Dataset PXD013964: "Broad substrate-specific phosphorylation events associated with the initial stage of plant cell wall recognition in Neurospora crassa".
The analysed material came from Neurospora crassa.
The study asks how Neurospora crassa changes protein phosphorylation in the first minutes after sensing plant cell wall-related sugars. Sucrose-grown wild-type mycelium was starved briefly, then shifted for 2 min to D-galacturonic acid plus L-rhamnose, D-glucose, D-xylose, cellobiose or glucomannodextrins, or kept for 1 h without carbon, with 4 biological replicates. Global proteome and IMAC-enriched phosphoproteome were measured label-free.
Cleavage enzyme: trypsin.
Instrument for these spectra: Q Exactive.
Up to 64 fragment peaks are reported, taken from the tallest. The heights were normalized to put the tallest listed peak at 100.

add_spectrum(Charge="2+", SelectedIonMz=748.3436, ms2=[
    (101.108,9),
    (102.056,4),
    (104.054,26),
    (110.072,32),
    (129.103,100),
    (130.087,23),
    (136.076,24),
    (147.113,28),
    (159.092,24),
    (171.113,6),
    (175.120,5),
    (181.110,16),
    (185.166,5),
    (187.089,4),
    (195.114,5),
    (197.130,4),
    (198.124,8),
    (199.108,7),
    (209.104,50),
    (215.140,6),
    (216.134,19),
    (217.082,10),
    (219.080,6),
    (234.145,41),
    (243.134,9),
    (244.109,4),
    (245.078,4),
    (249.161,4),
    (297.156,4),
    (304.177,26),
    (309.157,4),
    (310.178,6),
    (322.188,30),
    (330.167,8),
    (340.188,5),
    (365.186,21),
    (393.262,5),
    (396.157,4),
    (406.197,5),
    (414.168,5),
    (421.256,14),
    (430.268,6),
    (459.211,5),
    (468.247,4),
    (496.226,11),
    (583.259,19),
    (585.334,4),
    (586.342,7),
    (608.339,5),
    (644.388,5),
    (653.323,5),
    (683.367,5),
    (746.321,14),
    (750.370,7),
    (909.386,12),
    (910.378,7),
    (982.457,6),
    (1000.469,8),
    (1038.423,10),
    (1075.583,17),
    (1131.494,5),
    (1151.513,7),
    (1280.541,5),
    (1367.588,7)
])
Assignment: KSELEYYSMMSK 0.99
PTMs: none
Monoisotopic mass: 1494.6735 Da
Matched intensity: 55%
Bonds covered: 11 of 11
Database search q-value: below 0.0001
Protein match: Large ribosomal subunit protein eL30 (rpl-30, Q7S7F1)
Protein positions: 56-67
Species: Neurospora crassa
Precursor neutral mass: 1494.673 Da
Residues whose order the peaks leave open: none
Peaks accounted for:
y1 147.113
y2 234.145
y3 365.186
y4 496.226
y5 583.259
y6 746.321
y7 909.386
y8 1038.423
y9 1151.513
y11 1367.588
b2 216.134
b6 750.370
b8 1000.469
b9 1131.494
y1-H2O 129.103
y1-NH3 130.087
b2-H2O 198.124
b2-NH3 199.108
b8-H2O 982.457
a1 101.108
int SEL 330.167
int YYS-H2O 396.157
int LEY 406.197
int YYS 414.168
int SELE 459.211
Imm-E 102.056
Imm-M 104.054
Imm-Y 136.076